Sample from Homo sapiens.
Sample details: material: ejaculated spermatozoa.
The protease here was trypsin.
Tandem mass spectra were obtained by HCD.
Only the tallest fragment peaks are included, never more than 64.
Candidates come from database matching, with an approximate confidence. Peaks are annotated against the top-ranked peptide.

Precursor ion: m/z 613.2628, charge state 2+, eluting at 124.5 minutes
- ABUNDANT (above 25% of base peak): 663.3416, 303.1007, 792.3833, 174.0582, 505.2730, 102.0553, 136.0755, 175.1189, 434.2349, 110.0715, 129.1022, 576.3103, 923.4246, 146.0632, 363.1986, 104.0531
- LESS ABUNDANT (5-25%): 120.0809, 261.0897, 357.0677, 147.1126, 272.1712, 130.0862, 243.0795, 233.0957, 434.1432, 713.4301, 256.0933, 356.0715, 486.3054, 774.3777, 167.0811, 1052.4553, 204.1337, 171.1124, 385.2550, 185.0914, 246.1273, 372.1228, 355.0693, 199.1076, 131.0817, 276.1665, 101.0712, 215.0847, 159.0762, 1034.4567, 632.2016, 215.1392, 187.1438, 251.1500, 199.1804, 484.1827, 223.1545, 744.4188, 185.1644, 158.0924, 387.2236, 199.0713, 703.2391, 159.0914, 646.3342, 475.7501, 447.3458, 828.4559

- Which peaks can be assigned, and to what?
  y1+ +R	175.12
y2+ +T	276.17
y3+ +S	363.20
y4+ +A	434.23
y5+ +A	505.27
y6+ +A	576.31
y7+ +S	663.34
y8+ +E	792.38
y9+ +M	923.42
b1+ +[Acetyl]-M	174.06
b2+ +E	303.10
b3+ +M	434.14
y1-NH3+	158.09
y8-H2O+	774.38
y10-H2O+	1034.46
b5-H2O+	632.20
b6-H2O+	703.24
a1+	146.06
int SA-CO	131.08
int SA	159.08
int EM-CO	233.10
int EM-H2O	243.08
int EM	261.09
immonium E	102.06
immonium M	104.05

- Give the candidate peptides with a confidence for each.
  [Acetyl]-MEMESAAASTR (confidence 99%)

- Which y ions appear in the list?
  y1, y2, y3, y4, y5, y6, y7, y8 and y9.